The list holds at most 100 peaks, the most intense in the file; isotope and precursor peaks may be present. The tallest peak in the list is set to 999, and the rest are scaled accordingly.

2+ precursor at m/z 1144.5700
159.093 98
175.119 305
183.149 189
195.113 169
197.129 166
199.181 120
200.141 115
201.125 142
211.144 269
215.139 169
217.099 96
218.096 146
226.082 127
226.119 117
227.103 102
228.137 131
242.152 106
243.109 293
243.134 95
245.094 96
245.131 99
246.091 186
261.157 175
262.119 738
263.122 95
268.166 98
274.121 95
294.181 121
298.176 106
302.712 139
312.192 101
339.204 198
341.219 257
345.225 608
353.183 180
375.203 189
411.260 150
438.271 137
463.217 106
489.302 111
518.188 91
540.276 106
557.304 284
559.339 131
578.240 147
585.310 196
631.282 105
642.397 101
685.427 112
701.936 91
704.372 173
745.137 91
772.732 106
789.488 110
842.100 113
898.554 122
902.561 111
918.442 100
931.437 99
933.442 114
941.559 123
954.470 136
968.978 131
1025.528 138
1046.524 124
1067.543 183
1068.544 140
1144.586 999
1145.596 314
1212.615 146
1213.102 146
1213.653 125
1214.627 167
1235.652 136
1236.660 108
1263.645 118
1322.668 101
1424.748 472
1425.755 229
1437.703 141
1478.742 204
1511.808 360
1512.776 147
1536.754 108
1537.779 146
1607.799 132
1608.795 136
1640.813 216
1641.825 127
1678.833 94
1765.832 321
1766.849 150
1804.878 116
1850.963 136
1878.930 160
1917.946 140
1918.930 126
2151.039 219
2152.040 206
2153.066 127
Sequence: EIQNYESPLFLSYFPDGIR
Confidence: 0.99
Modified residues: none; Elemental formula: C107H154N24O32; Intensity explained: 25%; Bond coverage: 12 of 18; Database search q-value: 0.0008; Taxon: Caenorhabditis elegans
Assignments:
345.225  y3
1424.748  y12
1511.808  y13
175.119  y1
557.304  y5
1425.755  y12 M+1
1640.813  y14
1067.543  y9
353.183  b3-H2O
704.372  y6
215.139  a2
1214.627  y10
1068.544  y9 M+1
1917.946  y16
954.470  y8
1641.825  y14 M+1
298.176  SPL internal
540.276  y5-NH3
631.282  b5-NH3
243.134  b2

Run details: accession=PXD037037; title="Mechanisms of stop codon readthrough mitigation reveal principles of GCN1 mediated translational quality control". The study's record names Caenorhabditis elegans and Homo sapiens. Digestion: trypsin. These are HCD spectra acquired on Q Exactive HF.